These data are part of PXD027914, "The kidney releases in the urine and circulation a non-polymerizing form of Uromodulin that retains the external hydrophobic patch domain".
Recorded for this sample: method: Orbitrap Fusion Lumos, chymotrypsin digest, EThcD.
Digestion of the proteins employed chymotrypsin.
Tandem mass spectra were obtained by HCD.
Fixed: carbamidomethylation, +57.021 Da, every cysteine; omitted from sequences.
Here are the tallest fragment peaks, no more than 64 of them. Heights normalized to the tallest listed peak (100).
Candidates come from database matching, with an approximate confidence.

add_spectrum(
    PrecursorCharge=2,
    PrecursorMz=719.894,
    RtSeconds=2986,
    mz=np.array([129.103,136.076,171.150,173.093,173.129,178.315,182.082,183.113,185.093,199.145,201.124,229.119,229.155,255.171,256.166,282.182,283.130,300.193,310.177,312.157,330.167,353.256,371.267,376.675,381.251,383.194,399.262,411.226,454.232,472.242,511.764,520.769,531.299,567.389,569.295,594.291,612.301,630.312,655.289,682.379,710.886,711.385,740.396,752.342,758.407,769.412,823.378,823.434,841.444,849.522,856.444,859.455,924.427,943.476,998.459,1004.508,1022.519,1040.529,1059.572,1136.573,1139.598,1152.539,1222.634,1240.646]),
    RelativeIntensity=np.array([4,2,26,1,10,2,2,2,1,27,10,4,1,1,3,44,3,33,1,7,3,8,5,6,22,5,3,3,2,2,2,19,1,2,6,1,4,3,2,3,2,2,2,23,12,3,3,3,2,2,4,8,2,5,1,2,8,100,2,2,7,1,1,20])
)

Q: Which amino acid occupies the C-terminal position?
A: Residue: tyrosine (Y).

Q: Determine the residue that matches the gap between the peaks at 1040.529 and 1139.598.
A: The distance between the peaks is 99.069, which fits the residue mass of valine (V), 99.068.

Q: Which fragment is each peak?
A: immonium Y at 136.08, a2 at 171.15, internal-VT-CO at 173.13, y1 at 182.08, internal-VT-H2O at 183.11, internal-PS at 185.09, b2 at 199.15, internal-VT at 201.12, b3-H2O at 282.18, y2 at 283.13, b3 at 300.19, a4 at 371.27, b4-H2O at 381.25, b4 at 399.26, y3 at 411.23, y9²⁺ at 472.24, y10-H2O²⁺ at 511.76, y10²⁺ at 520.77, y5 at 569.30, y6 at 682.38, p-H2O²⁺ at 710.89, p-NH3²⁺ at 711.39, y7 at 769.41, y8 at 856.44, y9 at 943.48, y10-H2O at 1022.52, y10 at 1040.53, y11 at 1139.60, y12-H2O at 1222.63, y12 at 1240.65

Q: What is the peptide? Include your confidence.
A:
1. VVTVPSSSLGTKTY	almost certain

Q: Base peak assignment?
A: m/z 1040.529 = y10; the last 10 residues (PSSSLGTKTY), charge 1+.

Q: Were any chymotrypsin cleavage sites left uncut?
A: Uncut after L9; total 1.